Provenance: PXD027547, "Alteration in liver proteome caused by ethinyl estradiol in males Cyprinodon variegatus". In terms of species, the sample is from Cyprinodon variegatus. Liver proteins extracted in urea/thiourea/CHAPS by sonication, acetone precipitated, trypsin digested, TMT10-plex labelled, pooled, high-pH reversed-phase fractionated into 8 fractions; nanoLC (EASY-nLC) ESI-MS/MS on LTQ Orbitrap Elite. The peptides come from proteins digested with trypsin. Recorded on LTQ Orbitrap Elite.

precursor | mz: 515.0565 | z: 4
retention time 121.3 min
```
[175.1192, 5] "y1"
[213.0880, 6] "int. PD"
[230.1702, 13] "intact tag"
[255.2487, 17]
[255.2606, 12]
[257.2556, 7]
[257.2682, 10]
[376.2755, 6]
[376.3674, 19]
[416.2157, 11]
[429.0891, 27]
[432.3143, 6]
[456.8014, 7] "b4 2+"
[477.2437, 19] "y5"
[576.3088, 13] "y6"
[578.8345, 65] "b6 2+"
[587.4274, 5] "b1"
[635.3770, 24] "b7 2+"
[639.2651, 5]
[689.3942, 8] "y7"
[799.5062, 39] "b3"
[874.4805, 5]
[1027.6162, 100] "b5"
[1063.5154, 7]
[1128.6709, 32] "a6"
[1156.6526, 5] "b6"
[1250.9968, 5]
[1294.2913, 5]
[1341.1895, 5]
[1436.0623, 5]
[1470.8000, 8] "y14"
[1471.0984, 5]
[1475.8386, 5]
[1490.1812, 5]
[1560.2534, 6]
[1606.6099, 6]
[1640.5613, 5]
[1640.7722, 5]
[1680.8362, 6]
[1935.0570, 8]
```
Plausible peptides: {"[+229.1629]-K[+229.1629]PDIDEIVLVGGSTR": "99%"}
Elemental formula: C85[13C]8H159N21[15N]2O28
Intensity explained: 63%
Bonds covered: 10 of 14
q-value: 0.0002
Protein's organism: Cyprinodon variegatus